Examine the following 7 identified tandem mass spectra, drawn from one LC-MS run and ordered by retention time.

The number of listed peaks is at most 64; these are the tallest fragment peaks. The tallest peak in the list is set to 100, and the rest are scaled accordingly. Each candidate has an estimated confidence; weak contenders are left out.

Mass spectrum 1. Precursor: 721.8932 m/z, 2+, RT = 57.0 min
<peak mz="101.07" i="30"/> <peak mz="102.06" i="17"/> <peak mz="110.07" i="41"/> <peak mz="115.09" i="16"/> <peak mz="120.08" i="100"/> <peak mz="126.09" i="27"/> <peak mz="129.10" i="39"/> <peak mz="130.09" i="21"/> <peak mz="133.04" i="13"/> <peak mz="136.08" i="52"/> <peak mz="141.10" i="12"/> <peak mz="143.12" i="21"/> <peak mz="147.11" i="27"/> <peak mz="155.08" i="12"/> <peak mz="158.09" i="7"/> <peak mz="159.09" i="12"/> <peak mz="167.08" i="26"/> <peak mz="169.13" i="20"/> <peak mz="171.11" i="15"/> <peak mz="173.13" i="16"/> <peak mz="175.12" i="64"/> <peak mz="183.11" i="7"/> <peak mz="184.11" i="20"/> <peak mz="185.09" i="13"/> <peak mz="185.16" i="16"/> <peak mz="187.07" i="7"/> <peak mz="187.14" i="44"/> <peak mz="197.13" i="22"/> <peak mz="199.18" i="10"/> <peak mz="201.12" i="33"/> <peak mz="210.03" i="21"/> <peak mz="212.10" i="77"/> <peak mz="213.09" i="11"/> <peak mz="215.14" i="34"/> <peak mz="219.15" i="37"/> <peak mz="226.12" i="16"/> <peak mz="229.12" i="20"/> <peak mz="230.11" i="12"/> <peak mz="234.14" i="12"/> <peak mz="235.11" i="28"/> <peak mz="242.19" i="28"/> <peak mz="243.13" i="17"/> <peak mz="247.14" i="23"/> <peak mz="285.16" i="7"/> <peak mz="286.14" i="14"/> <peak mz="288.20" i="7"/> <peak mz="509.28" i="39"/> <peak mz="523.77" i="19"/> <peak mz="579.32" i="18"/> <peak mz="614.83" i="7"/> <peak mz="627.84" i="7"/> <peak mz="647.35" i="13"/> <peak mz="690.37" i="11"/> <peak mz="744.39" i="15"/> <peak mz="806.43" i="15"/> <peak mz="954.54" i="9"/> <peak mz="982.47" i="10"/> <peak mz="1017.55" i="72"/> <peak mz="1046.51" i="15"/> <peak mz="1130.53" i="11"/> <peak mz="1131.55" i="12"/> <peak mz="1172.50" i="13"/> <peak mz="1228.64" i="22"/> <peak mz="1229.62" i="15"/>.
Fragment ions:
175.12 y1
288.20 y2
579.32 y4
1017.55 y8
509.28 y8++
1228.64 y10
614.83 y10++
215.14 b2
158.09 y1-NH3
197.13 b2-H2O
187.14 a2
101.07 imm(Q)
136.08 imm(Y)
Sequences that fit:
1) TIPNPNNIQYLR, 90%

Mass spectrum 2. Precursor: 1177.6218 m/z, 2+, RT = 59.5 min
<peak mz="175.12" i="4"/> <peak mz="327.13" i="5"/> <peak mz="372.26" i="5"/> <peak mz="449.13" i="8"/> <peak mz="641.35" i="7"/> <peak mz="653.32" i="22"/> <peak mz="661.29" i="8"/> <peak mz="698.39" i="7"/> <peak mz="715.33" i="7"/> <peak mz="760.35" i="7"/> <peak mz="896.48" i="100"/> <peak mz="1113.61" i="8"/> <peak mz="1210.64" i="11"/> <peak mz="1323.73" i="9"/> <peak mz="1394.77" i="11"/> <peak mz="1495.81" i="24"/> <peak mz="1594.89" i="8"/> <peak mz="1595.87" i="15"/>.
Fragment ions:
372.26 y3
641.35 y6
698.39 y7
896.48 y9
1210.64 y12
1323.73 y13
1394.77 y14
1495.81 y15
1594.89 y16
661.29 b6
760.35 b7
327.13 int GPGD
449.13 int EGM(ox)D
Sequences that fit:
1) VIEGM(ox)DVVTAINTVPTGPGDKPK, 90%

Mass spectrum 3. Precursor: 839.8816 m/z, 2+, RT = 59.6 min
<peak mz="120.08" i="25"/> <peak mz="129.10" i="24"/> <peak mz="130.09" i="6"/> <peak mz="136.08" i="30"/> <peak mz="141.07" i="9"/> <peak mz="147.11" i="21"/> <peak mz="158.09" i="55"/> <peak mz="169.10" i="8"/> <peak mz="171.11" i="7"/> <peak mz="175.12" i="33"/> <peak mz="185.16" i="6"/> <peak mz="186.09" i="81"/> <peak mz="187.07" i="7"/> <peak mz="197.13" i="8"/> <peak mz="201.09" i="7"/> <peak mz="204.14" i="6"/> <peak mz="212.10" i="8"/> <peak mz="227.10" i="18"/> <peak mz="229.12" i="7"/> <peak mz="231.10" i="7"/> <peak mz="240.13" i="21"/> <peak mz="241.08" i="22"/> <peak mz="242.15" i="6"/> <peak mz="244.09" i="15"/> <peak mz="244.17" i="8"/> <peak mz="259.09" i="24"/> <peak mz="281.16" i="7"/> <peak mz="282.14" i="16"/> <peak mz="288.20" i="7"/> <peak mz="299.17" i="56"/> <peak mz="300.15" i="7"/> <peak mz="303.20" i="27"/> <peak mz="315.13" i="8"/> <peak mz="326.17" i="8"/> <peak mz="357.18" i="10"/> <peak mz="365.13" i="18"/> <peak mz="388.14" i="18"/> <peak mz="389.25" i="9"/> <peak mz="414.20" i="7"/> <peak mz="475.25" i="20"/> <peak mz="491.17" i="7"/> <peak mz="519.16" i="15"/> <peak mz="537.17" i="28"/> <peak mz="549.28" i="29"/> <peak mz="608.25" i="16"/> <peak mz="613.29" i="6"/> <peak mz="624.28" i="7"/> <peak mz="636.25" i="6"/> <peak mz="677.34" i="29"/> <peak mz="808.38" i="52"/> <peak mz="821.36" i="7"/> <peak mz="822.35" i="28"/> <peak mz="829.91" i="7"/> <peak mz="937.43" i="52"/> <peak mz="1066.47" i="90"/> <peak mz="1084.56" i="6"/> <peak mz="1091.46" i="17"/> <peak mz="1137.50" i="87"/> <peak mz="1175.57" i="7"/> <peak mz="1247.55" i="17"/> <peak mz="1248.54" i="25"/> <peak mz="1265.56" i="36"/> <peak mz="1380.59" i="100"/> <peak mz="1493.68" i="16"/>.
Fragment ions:
175.12 y1
288.20 y2
389.25 y3
549.28 y4
677.34 y5
808.38 y6
937.43 y7
1066.47 y8
1137.50 y9
1265.56 y10
1380.59 y11
1493.68 y12
186.09 b2
299.17 b3
414.20 b4
613.29 b6
1247.55 y10-H2O
1248.54 y10-NH3
624.28 y10-H2O++
281.16 b3-H2O
282.14 b3-NH3
158.09 a2
201.09 int AE
229.12 int LD
231.10 int EE-CO
241.08 int EE-H2O
244.09 int DQ
259.09 int EE
300.15 int ALD
315.13 int DQA
357.18 int LDQ
Sequences that fit:
1) NALDQAEEMQC(cam)TLR, 99%

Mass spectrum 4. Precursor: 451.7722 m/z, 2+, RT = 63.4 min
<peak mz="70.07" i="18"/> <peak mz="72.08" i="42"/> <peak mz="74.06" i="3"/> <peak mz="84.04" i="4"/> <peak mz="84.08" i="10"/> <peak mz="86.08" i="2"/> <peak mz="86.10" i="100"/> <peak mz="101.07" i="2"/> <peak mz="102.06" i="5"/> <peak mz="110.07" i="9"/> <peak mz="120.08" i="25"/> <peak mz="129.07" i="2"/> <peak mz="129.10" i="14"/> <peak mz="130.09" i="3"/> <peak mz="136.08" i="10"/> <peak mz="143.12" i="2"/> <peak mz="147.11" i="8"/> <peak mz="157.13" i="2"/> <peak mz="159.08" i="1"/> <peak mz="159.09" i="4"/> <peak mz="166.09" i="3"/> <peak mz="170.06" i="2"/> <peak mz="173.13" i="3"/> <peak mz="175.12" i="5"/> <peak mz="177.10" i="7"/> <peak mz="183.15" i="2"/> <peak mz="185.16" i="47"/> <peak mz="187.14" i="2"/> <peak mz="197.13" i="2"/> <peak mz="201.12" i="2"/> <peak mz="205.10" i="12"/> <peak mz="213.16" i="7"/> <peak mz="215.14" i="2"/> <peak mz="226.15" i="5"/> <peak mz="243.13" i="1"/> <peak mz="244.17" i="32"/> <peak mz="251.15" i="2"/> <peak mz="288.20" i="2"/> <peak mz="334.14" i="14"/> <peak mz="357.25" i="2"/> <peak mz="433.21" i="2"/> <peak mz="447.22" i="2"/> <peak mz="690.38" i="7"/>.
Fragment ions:
147.11 y1
244.17 y2
357.25 y3
690.38 y6
213.16 b2
129.10 y1-H2O
130.09 y1-NH3
226.15 y2-H2O
185.16 a2
177.10 int GF-CO
205.10 int GF
215.14 int EI-CO
243.13 int EI
334.14 int GFE
433.21 int VGFE
447.22 int GFEI
70.07 imm(P)
72.08 imm(V)
84.04 imm(E-H2O)
84.08 imm(K-NH3)
86.10 imm(L/I)
102.06 imm(E)
120.08 imm(F)
Sequences that fit:
1) LVGFEIPK, 98%

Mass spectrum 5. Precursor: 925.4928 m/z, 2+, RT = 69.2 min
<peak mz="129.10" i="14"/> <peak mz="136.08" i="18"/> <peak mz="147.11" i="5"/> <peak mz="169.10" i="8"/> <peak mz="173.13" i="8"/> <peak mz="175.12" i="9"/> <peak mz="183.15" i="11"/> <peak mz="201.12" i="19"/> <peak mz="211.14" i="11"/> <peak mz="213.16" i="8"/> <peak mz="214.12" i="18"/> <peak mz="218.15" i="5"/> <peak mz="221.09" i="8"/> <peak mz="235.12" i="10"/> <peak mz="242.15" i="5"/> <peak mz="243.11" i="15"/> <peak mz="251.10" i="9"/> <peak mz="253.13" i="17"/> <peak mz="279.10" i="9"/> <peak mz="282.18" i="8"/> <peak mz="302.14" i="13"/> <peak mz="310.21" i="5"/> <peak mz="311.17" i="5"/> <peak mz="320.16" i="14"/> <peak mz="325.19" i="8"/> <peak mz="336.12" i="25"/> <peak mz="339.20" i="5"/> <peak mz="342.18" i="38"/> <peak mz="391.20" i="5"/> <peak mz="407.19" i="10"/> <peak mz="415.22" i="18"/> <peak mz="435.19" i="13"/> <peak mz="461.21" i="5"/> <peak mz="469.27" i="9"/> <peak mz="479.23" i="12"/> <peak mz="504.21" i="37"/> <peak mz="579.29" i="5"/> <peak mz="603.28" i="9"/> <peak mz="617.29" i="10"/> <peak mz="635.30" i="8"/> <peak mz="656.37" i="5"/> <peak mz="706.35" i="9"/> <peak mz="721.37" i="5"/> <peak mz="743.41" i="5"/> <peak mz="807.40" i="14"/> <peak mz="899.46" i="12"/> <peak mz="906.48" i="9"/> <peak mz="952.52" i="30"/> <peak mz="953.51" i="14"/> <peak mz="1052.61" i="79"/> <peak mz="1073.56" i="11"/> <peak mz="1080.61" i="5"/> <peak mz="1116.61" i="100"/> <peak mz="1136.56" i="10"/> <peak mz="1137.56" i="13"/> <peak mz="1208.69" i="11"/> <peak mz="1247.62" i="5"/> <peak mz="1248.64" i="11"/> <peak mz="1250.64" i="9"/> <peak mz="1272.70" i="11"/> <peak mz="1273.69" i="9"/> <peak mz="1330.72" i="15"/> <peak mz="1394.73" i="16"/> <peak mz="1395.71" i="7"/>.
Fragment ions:
147.11 y1
218.15 y2
706.35 y6
807.40 y7
906.48 y8
1116.61 y10
1272.70 y12
201.12 b2
415.22 b4
635.30 b6
129.10 y1-H2O
743.41 y7-CH4SO
1052.61 y10-CH4SO
1208.69 y12-CH4SO
282.18 b3-H2O
617.29 b6-H2O
173.13 a2
302.14 int SVD
310.21 int VPL
320.16 int YGV
336.12 int DYG
435.19 int VDYG
136.08 imm(Y)
Sequences that fit:
1) LSVDYGVPLVTNM(ox)QVAK, 99%

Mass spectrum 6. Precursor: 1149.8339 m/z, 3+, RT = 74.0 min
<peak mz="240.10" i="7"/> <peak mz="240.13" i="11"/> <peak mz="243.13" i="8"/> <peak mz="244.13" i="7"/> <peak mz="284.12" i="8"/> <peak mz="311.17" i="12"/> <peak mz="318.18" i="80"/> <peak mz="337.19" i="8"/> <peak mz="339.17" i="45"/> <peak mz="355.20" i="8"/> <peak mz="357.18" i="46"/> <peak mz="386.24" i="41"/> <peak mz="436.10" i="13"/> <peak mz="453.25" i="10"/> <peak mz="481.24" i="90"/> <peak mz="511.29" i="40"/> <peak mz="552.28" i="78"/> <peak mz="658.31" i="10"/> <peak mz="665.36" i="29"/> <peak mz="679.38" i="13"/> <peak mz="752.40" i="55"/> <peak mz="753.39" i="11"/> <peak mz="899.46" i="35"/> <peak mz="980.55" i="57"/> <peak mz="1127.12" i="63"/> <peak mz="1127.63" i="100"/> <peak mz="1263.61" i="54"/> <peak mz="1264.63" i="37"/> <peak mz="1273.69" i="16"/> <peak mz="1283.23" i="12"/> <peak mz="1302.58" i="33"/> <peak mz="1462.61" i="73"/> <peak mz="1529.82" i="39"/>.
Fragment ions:
318.18 y3
481.24 y4
552.28 y5
665.36 y6
752.40 y7
899.46 y8
1302.58 y11
1462.61 y12
357.18 b3
244.13 y2-NH3
339.17 b3-H2O
243.13 int IE
436.10 int C(cam)DC(cam)
Sequences that fit:
1) EVQIEEEKEEADDAEQLC(cam)DC(cam)QFSLAYGNK, 90%

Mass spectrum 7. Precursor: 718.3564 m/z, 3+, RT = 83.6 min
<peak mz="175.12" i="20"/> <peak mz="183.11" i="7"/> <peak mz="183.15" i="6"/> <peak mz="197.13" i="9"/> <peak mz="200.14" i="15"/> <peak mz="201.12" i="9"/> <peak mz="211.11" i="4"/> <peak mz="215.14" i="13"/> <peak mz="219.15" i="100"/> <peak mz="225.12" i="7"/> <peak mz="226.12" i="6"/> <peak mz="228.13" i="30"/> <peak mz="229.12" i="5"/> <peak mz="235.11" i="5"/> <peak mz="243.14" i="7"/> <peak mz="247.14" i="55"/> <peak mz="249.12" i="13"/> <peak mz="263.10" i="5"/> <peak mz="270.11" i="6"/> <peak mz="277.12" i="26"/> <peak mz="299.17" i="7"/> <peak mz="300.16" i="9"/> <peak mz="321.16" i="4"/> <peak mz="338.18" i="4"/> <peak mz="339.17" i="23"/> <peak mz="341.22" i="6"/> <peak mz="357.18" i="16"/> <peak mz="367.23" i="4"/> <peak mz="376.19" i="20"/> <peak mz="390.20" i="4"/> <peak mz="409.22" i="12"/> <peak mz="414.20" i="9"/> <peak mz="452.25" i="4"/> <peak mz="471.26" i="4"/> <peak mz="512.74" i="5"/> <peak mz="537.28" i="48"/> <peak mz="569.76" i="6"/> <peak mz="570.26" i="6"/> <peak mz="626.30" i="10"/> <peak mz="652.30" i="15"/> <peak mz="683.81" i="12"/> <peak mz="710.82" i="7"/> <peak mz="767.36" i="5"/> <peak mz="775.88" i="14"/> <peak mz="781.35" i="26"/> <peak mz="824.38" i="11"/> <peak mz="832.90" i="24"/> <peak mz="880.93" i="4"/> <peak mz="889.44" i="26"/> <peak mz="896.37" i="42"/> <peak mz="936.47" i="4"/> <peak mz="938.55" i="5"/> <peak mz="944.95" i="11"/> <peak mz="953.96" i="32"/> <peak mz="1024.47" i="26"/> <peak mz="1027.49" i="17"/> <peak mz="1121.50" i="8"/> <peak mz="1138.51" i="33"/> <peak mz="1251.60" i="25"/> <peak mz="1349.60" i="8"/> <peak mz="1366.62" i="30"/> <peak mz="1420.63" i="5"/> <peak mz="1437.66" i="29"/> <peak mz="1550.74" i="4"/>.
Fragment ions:
175.12 y1
338.18 y2
409.22 y3
537.28 y4
652.30 y5
781.35 y6
896.37 y7
1024.47 y8
512.74 y8++
1138.51 y9
569.76 y9++
1251.60 y10
626.30 y10++
1366.62 y11
683.81 y11++
1437.66 y12
1550.74 y13
775.88 y13++
832.90 y14++
889.44 y15++
953.96 y16++
1027.49 y17++
247.14 b2
376.19 b3
321.16 y2-NH3
1349.60 y11-NH3
1420.63 y12-NH3
710.82 y12-NH3++
767.36 y13-NH3++
824.38 y14-NH3++
880.93 y15-NH3++
944.95 y16-H2O++
471.26 b4-H2O
219.15 a2
200.14 int LN-CO
201.12 int DL-CO
215.14 int EL-CO
225.12 int EL-H2O
228.13 int LN
229.12 int DL
235.11 int AY
243.14 int EL
249.12 int FE-CO
277.12 int FE
299.17 int NLA
300.16 int LAD
339.17 int ELN-H2O
341.22 int LNL
357.18 int ELN
390.20 int FEL
414.20 int NLAD
570.26 y9++ M+1
Sequences that fit:
1) VFELNLADLNKDEDQAYR, 99%

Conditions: The analysed material came from Phaeocystis antarctica. Tryptic digests of culture proteins; trap and C18 reverse-phase nano-LC (140 min gradient) on a Q Exactive Orbitrap, data-dependent top-10 MS2, label-free. The protein sample was treated with trypsin for digestion. The instrument in this experiment was Q Exactive.